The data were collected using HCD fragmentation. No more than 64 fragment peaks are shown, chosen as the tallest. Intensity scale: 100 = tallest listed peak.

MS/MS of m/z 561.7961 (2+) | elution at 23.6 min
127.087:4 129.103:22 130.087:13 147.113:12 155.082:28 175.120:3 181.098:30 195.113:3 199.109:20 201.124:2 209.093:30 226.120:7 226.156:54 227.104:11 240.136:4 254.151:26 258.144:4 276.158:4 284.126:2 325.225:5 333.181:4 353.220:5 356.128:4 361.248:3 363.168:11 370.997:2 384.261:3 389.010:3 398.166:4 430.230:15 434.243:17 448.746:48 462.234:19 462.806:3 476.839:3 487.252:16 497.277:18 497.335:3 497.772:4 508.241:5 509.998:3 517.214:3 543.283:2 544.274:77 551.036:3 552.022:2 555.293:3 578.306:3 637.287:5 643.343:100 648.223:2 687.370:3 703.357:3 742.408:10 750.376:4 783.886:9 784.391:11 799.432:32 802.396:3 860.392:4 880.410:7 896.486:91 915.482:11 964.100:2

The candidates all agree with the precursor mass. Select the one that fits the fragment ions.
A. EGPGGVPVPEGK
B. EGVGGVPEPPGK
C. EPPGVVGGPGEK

C; EPPGVVGGPGEK. The number of matched b and y ions is 6 for A, 2 for B and 13 for C.

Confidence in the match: 99%
Annotation:
127.087	int PG-CO
129.103	y1-H2O
130.087	y1-NH3
147.113	y1
155.082	int PG
195.113	int PP
199.109	a2
209.093	b2-H2O
227.104	b2
254.151	int PGV
258.144	y2-H2O
276.158	y2
284.126	int PGE
333.181	y3
353.220	int PGVV
363.168	b4-H2O
430.230	y4
448.746	y10++
462.234	b5-H2O
487.252	y5
497.277	y11++
544.274	y6
643.343	y7
742.408	y8
799.432	y9
896.486	y10